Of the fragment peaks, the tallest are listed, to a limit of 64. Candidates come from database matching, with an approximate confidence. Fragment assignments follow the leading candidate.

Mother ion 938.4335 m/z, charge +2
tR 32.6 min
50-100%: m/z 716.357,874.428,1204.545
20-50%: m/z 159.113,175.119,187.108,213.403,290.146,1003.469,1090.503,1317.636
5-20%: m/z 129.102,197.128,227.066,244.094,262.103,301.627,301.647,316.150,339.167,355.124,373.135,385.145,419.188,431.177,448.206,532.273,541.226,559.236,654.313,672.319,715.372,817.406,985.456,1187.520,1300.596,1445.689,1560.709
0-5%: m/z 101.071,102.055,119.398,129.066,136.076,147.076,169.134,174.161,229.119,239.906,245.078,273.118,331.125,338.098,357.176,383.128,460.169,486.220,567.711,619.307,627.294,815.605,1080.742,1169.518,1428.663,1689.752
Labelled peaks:
  175.119 y1 +R
  290.146 y2 +N(deam)
  419.188 y3 +E
  532.273 y4 +L
  619.307 y5 +S
  716.357 y6 +P
  817.406 y7 +T
  874.428 y8 +G
  1003.469 y9 +E
  1090.503 y10 +S
  1204.545 y11 +N
  1317.636 y12 +L
  1445.689 y13 +Q
  1560.709 y14 +D
  1689.752 y15 +E
  187.108 b2 +SV
  316.150 b3 +E
  431.177 b4 +D
  559.236 b5 +Q
  672.319 b6 +L
  273.118 y2-NH3
  985.456 y9-H2O
  1187.520 y11-NH3
  1300.596 y12-NH3
  1428.663 y13-NH3
  541.226 b5-H2O
  654.313 b6-H2O
  159.113 a2
  227.066 ED-H2O internal
  229.119 VE internal
  244.094 DQ internal
  245.078 ED internal
  331.125 NSE internal
  355.124 EDQ-H2O internal
  357.176 DQL internal
  373.135 EDQ internal
  486.220 EDQL internal
  101.071 immonium Q
  102.055 immonium E
Best hit: SVEDQLNSEGTPSLEN(deam)R
How sure: 99%
Chemical formula: C75H122N22O34 | Calculated monoisotopic mass: 1874.8494 Da | Bonds covered: 15 of 16 | Precursor neutral mass: 1874.852 Da | Order not shown by the fragments: S1-V2

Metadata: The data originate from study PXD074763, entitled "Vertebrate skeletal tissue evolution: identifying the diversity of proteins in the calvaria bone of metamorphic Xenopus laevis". Sample origin: Xenopus laevis. Experimental condition: material: calvaria bone (frontoparietal); time: stage NF60 (metamorphic tadpole). Proteolysis: trypsin. Fragmentation was carried out by HCD, with Q Exactive HF-X as the instrument.